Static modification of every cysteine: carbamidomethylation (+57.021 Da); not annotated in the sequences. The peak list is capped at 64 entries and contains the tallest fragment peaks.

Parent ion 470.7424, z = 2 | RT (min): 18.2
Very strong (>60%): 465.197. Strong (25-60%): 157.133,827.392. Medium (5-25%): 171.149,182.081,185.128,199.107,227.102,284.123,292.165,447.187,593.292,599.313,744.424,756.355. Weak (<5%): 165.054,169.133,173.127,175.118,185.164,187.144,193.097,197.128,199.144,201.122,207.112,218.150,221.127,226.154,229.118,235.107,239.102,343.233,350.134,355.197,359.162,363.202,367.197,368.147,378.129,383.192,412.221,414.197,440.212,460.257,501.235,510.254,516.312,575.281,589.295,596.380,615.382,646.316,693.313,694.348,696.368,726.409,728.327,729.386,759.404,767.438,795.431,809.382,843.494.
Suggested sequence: IAYKPEGY [99%]
Molecular formula: C45H65N9O13
Calculated monoisotopic mass: 939.4702 Da
Error: +0.1 ppm
Share of listed intensity explained: 74%
Measured neutral mass: 939.470 Da
Specificity: one end was not made by the enzyme
Stretches of unproven order: none
What each peak is:
a2	157.133
y1	182.081
b2	185.128
internal PE-CO	199.107
internal AY-CO	207.112
internal KP	226.154
internal PE	227.102
internal AY	235.107
y2	239.102
internal PEG	284.123
internal YK	292.165
y3-H2O	350.134
internal KPE	355.197
internal AYK	363.202
y3	368.147
internal KPEG	412.221
y7++	414.197
y4-H2O	447.187
internal AYKP	460.257
y4	465.197
y5-H2O	575.281
y5	593.292
y6	756.355
b7	759.404
y7-H2O	809.382
y7	827.392

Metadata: Sample: Nicotiana benthamiana. Experimental condition: material: leaf; treatment: biotin labelling; time: 2 h; extract: streptavidin enrichment of biotinylated proteins. Digestion of the proteins employed trypsin. Spectra were acquired by HCD fragmentation; the instrument was Q Exactive.